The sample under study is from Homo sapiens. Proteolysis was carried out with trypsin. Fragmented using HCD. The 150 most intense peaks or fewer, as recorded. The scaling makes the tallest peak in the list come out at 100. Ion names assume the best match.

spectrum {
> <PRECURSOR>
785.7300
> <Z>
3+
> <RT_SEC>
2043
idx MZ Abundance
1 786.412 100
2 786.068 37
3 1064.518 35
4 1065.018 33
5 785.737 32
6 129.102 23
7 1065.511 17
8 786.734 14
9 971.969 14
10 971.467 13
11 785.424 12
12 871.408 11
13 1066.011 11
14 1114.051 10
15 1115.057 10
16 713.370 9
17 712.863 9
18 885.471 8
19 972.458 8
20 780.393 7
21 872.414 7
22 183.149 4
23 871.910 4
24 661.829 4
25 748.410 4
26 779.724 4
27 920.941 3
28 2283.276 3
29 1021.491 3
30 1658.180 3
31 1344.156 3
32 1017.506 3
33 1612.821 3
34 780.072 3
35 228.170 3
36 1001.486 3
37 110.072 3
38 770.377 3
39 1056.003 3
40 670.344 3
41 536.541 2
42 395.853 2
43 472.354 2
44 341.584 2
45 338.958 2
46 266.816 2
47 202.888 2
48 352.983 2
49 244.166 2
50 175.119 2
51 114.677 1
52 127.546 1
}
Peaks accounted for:
244.166,y2+
748.410,y6+
885.471,y7+
712.863,y12++
770.377,y13++
871.408,y15++
920.941,y16++
971.467,y17++
1064.518,y19++
1114.051,y20++
228.170,b2+
670.344,b13++
129.102,y1-H2O+
1056.003,y19-NH3++
661.829,b13-NH3++
779.724,precursor-H2O+++
785.737,precursor+++
110.072,imm H
713.370,y12++ M+1
786.068,precursor+++ M+1
871.910,y15++ M+1
872.414,y15++ M+2
971.969,y17++ M+1
1065.018,y19++ M+1
1065.511,y19++ M+2
1066.011,y19++ M+3
Assignment: KVSVTVSDDGTLHMHFSRNPK 90%
Modifications: none
Chemical formula: C101H163N31O32S
Error: -5.1 ppm
Share of listed intensity explained: 60%
Bond coverage: 11 of 20
From protein: RNA-binding protein NOB1 (NOB1, Q9ULX3)
Species: Homo sapiens
Residues whose order the peaks leave open: S3-V4, S7-D8, G10-H13, F16-N19, P20-K21